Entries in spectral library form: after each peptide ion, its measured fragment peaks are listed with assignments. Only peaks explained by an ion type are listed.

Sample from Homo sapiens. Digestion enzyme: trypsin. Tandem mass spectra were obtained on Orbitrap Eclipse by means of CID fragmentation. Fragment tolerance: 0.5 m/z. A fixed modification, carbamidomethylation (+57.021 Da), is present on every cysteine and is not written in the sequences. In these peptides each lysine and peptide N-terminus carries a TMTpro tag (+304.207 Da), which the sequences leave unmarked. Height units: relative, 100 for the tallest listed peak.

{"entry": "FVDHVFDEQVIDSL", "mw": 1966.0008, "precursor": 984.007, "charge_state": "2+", "moz": [666.32, 711.58, 761.14, 803.45, 817.66, 902.51, 903.54, 918.68, 1049.49, 1164.42, 1293.59], "i": [9, 68, 100, 17, 57, 19, 14, 43, 11, 17, 9], "annotation": ["b3", "b9 2+", "b10 2+", "b4 or y7", "b11 2+", "b5", "b5 iso1", "y8 or b13 2+", "b6", "y10 or b7", "b8"]}
Certainty: 0.99

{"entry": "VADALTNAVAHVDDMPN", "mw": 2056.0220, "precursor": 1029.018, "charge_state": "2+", "moz": [404.30, 590.33, 684.65, 734.16, 774.47, 791.71, 827.34, 849.23, 875.54, 898.35, 899.45, 914.79, 989.49, 990.66, 1060.56, 1061.60, 1159.72, 1160.70, 1230.66, 1231.69, 1367.70, 1467.68, 1468.76], "i": [4, 15, 22, 19, 7, 19, 9, 86, 4, 10, 5, 100, 7, 4, 7, 6, 20, 17, 12, 11, 5, 7, 6], "annotation": ["b1", "b3", "b11 2+", "b12 2+ or y14 2+", "b5", "b13 2+ or y15 2+", "y7", "b14 2+", "b6", "y8", "y8 iso1", "b15 2+", "b7", "b7 iso1", "b8", "b8 iso1", "b9", "b9 iso1", "b10", "b10 iso1", "b11", "y14", "y14 iso1"]}
Certainty: 0.99

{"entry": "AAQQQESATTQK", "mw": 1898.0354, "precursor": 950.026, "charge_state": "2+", "moz": [376.28, 447.22, 451.31, 562.32, 575.32, 579.40, 680.45, 703.39, 781.48, 803.44, 831.48, 835.53, 852.49, 853.48, 922.48, 939.57, 960.49, 1047.54, 1068.63, 1118.55, 1179.60, 1196.65, 1219.57, 1302.63, 1320.65, 1324.68, 1430.72, 1448.72, 1452.72, 1523.78], "i": [27, 20, 46, 25, 29, 24, 45, 36, 47, 15, 36, 14, 34, 17, 100, 28, 28, 34, 34, 31, 16, 32, 38, 15, 15, 29, 18, 38, 27, 43], "annotation": ["b1", "b2", "y1", "y2-NH3", "b3", "y2", "y3", "b4", "y4", "a5", "b5", "y5-NH3", "y5", "y5 iso1", "y6-NH3", "y6", "b6", "b7", "y7", "b8", "y8-NH3", "y8", "b9", "b10-H2O", "b10", "y9", "b11-H2O", "b11", "y10", "y11"]}
Certainty: 0.99